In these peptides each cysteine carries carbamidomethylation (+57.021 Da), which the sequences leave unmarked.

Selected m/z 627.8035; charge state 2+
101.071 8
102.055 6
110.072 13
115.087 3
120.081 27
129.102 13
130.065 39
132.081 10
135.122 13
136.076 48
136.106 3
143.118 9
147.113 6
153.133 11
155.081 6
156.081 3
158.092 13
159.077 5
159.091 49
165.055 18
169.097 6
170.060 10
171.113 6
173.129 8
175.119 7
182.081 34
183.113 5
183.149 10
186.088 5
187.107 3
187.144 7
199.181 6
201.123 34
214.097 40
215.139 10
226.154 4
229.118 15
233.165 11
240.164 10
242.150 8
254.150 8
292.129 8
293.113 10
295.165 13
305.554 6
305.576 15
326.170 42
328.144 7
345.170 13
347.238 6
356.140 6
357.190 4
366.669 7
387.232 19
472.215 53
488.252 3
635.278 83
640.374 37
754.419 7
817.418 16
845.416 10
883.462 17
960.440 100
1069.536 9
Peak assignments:
y1	182.081
y2	295.165
b3	357.190
b4	472.215
b5	635.278
b6++	366.669
b7	845.416
b8	960.440
a7	817.418
internal PID	326.170
imm E	102.055
imm Y	136.076
Sequences that fit:
1. RAEDYPIDLY, very high
Modified residues: none | Molecular formula: C57H83N13O19 | Precursor mass error: -0.3 ppm | Intensity explained: 40% | Backbone bonds with an ion: 7 of 9 | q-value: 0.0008 | From protein: Integrin beta-1 (Itgb1, P09055) | Protein positions: 137-146 | Neutral mass: 1253.592 Da | Order not fixed by the main ion series: R1-E3

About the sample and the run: The material is from Mus musculus. For digestion, trypsin was used. Which fragmentation method? HCD.